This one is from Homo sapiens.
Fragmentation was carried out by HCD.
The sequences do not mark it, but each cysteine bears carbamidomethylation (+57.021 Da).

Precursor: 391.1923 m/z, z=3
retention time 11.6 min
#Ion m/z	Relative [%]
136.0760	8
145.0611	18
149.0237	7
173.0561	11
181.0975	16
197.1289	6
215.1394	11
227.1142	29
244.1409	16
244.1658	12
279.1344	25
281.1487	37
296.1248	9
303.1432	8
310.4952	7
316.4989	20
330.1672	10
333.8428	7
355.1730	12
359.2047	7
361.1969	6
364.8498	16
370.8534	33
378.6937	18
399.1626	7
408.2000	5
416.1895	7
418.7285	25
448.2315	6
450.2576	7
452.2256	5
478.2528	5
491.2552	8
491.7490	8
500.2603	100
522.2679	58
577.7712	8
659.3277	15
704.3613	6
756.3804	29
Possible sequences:
1. [Carbamyl]-ESRPHSRPY, high, 99%
Molecular formula: C49H74N18O16 | Theoretical neutral mass: 1170.5530 Da | Precursor mass error: +1.7 ppm | Cleavages seen: 5 of 8 | Protein match: Cathepsin G (CTSG, P08311) | Species: Homo sapiens | Observed mass: 1170.555 Da
Fragment assignments: {"Y immonium": 136.0760, "a1": 145.0611, "b1": 173.0561, "internal-SR": 244.1409, "y2": 279.1344, "y5++": 330.1672, "y8+++": 333.8428, "y6++": 378.6937, "b3-NH3": 399.1626, "b3": 416.1895, "y7-NH3++": 448.2315, "internal-SRPH": 478.2528, "y8-H2O++": 491.2552, "y8-NH3++": 491.7490, "y8++": 500.2603, "y4": 522.2679, "y5": 659.3277, "y6": 756.3804}